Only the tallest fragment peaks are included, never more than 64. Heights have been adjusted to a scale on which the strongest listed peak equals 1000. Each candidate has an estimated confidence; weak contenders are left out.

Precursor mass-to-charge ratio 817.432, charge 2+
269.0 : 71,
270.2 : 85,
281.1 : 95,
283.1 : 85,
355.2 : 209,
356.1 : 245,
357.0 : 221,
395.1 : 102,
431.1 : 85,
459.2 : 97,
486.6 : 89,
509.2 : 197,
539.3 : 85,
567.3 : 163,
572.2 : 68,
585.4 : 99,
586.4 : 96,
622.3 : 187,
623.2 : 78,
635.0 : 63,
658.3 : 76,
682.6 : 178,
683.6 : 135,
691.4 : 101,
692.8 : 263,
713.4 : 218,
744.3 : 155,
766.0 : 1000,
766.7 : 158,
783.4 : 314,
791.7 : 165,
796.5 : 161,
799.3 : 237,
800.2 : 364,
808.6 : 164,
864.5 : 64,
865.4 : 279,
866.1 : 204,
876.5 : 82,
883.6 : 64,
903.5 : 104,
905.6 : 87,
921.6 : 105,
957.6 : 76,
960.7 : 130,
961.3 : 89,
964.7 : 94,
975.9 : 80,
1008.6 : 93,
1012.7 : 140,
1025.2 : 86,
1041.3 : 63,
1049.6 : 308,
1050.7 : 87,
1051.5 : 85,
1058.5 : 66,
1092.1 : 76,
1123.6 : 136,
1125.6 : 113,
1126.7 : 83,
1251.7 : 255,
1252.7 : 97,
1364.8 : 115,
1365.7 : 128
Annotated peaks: [(395.1, "y3 +YGR"), (509.2, "y4 +N"), (622.3, "y5 +L"), (864.5, "y7 +LE"), (921.6, "y8 +G"), (1008.6, "y9 +S"), (1123.6, "y10 +D"), (1251.7, "y11 +Q"), (1364.8, "y12 +I"), (270.2, "b2 +(cam)-VL"), (713.4, "b6"), (883.6, "b8 +GL"), (1012.7, "b9 +E"), (1125.6, "b10 +L"), (903.5, "y8-H2O"), (865.4, "b8-H2O"), (355.2, "a3"), (808.6, "precursor-H2O^2"), (623.2, "y5 iso1"), (1126.7, "b10 iso1"), (1252.7, "y11 iso1")]
Proposed sequence: (cam)-VLIQDSGLELNYGR, 70%
Measured neutral mass: 1632.849 Da

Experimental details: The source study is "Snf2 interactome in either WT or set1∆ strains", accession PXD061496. The sample originates from Saccharomyces cerevisiae. The sample was digested using trypsin. The instrument in this experiment was Orbitrap Fusion. Fragment tolerance: 0.5 m/z.